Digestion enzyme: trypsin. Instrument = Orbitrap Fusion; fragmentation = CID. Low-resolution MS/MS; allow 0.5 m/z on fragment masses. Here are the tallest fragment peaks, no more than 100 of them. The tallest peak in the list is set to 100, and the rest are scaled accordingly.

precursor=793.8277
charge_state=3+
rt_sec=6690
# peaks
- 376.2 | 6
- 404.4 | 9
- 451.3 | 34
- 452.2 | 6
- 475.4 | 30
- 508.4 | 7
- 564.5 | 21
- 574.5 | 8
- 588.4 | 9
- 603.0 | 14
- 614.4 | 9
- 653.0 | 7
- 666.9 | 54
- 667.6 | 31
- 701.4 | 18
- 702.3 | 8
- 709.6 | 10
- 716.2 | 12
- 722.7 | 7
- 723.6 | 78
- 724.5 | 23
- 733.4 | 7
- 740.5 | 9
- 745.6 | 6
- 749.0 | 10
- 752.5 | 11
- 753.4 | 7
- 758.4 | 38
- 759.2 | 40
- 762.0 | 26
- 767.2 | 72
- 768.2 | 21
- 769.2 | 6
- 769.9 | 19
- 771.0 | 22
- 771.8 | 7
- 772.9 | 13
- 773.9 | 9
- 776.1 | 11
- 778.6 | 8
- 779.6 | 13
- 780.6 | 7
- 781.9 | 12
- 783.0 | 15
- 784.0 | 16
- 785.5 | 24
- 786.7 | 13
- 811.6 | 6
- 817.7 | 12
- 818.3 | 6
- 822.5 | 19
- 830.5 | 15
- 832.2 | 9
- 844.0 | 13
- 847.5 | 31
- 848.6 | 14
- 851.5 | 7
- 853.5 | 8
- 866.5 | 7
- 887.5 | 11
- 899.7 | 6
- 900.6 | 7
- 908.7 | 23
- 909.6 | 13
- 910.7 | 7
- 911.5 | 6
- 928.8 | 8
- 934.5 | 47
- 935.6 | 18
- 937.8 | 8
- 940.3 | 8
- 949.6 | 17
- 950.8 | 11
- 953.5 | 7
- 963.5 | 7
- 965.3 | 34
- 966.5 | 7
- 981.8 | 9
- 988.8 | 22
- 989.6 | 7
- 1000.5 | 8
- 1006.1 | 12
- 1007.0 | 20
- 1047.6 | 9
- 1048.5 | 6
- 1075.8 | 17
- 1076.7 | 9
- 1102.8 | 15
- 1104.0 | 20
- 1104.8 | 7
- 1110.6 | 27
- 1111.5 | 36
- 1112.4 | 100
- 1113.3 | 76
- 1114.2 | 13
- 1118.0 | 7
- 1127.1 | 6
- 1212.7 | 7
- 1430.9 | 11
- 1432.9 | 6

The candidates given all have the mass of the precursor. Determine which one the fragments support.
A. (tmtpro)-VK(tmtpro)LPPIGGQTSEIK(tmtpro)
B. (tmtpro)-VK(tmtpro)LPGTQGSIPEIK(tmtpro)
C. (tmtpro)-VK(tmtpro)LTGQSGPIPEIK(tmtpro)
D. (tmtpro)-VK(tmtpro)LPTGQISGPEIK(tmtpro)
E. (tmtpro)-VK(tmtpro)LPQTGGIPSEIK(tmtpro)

Answer: D
The number of matched b and y ions is 14 for A, 19 for B, 14 for C, 22 for D and 20 for E.

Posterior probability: 99%
Fragment matches:
mz,ion
723.6,b8^2
767.2,b9^2
666.9,b7^2
934.5,y6
965.3,b13^2
451.3,y1
667.6,y10^2
847.5,y5
475.4,b3^2
908.7,b12^2
988.8,y13^2
564.5,y2
935.6,y6 13C
949.6,b3
830.5,y5-17
848.6,y5 13C
603.0,b6^2
844.0,b11^2
772.9,y12^2
716.2,y11^2
1430.9,y11
1047.6,y7
404.4,b1
588.4,y8^2
574.5,b5^2
1048.5,y7 13C
899.7,b12-18^2
376.2,a1
452.2,y1 13C